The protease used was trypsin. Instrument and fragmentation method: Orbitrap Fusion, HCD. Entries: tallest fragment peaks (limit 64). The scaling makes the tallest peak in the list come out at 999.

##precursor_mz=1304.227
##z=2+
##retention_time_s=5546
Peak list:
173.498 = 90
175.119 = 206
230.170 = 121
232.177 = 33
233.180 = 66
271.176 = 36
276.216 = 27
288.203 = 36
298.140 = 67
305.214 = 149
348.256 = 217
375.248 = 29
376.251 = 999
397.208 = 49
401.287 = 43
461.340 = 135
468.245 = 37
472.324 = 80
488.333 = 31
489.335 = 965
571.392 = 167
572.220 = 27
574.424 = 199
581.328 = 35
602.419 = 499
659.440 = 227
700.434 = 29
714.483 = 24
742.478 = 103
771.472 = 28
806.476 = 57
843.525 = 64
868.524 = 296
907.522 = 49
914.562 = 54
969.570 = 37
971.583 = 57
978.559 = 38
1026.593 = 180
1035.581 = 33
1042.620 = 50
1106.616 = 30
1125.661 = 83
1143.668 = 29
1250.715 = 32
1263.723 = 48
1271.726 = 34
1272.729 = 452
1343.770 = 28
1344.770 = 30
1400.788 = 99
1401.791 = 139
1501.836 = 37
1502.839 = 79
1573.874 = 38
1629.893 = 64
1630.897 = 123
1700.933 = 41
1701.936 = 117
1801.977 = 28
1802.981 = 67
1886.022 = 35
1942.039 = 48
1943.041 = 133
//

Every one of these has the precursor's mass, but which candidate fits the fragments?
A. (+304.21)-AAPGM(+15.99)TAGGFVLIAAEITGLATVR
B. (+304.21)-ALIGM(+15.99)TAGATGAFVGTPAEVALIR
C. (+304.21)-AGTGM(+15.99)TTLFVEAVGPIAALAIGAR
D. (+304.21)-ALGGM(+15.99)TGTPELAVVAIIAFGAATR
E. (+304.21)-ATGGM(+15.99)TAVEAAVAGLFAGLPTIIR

The answer is B.

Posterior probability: 99%
Peak assignments: y1+ 175.119, y2+ 288.203, y3+ 401.287, y4+ 472.324, y5+ 571.392, y6+ 700.434, y7+ 771.472, y8+ 868.524, y9+ 969.570, y10+ 1026.593, y11+ 1125.661, y12+ 1272.729, y13+ 1343.770, y14+ 1400.788, y15+ 1501.836, y17+ 1629.893, y18+ 1700.933, y19+ 1801.977, b1+ 376.251, b2+ 489.335, b3+ 602.419, b4+ 659.440, b5+ 806.476, b6+ 907.522, b7+ 978.559, b8+ 1035.581, b9+ 1106.616, y2-NH3+ 271.176, y21-CH4SO+ 1942.039, b5-CH4SO+ 742.478, b6-CH4SO+ 843.525, b7-CH4SO+ 914.562, b8-CH4SO+ 971.583, b9-CH4SO+ 1042.620, b10-CH4SO+ 1143.668, b12-CH4SO+ 1271.726, a1+ 348.256, a2+ 461.340, a3+ 574.424, int. PAE 298.140, int. PAEV 397.208, int. PAEVA 468.245, int. PAEVAL 581.328, cleaved tag 305.214, y13+ iso1 1344.770, y14+ iso1 1401.791, y17+ iso1 1630.897